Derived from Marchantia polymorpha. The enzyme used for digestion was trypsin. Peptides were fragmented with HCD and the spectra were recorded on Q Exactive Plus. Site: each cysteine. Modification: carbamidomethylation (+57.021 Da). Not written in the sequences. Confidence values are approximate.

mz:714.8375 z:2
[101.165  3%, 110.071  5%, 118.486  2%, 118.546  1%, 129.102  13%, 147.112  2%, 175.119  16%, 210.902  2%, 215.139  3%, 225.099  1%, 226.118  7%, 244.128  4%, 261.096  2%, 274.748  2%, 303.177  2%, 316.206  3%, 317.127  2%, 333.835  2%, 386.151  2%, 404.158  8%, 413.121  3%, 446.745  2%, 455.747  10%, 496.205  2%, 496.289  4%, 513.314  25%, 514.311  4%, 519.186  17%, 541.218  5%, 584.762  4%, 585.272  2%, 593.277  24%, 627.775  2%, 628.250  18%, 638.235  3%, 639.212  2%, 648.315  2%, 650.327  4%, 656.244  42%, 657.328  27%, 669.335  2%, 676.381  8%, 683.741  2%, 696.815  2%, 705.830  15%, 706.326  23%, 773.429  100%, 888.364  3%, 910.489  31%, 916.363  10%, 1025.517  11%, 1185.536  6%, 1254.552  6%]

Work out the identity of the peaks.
{"110.071": "imm H", "175.119": "y1", "226.118": "b2-H2O", "244.128": "b2", "303.177": "y2", "386.151": "b3-H2O", "404.158": "b3", "413.121": "int. CDH", "455.747": "y7 2+", "496.289": "y4-NH3", "513.314": "y4", "519.186": "b4", "541.218": "int. KCDH", "584.762": "y9-NH3 2+", "593.277": "y9 2+", "627.775": "b10 2+", "628.250": "a5", "638.235": "b5-H2O", "639.212": "b5-NH3", "648.315": "y10-H2O 2+", "656.244": "b5", "657.328": "y10 2+", "676.381": "y5", "705.830": "precursor-H2O 2+", "706.326": "precursor-NH3 2+", "773.429": "y6", "888.364": "a7", "910.489": "y7", "916.363": "b7", "1025.517": "y8", "1185.536": "y9", "1254.552": "b10"}

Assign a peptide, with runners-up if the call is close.
DKCDHPYPLQR
Probability: 99%